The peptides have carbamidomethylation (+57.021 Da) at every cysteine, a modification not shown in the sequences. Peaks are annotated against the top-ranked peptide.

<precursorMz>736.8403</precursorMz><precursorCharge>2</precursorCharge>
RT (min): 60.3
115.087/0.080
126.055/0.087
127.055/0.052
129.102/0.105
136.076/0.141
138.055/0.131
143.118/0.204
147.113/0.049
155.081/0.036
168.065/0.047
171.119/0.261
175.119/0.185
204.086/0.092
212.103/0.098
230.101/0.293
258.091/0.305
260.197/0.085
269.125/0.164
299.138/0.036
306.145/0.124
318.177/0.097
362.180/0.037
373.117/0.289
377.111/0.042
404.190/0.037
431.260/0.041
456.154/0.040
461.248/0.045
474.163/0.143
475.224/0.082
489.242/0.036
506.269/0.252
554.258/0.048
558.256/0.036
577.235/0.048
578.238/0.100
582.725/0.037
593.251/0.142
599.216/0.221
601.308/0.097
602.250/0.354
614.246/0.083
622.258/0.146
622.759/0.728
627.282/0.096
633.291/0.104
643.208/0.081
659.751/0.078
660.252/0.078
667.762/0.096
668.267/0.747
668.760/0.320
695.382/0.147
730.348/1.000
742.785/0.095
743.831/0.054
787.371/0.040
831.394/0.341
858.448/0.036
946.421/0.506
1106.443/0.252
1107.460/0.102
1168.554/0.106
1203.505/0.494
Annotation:
  175.119 y1
  404.190 y4
  475.224 y5
  633.291 y7
  730.348 y8
  831.394 y9
  946.421 y10
  1106.443 y11
  1203.505 y12
  602.250 y12²⁺
  558.256 y6-H2O
  593.251 y12-H2O²⁺
  143.118 a2
  373.117 internal PCD
  377.111 internal CDT
  474.163 internal PCDT
Putative peptide: GLVPCDTPGTAGGDR 0.99
Modified residues: only the fixed ones | Calculated mass: 1471.6725 Da | Explained intensity: 40% | Source protein: Ecp2 effector protein-like domain-containing protein (CKM354_001128400, A0A9P3CWS1) | Residues: 131-145 | Observed mass: 1471.666 Da | Termini: one end was not made by the enzyme | Order not fixed by the main ion series: G1-V3, G9-T10, G12-D14

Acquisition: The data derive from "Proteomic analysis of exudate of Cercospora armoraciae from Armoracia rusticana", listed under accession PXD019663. The sample analysed here came from Cercospora armoraciae. Protease: trypsin. The spectra were recorded on Orbitrap Fusion Lumos.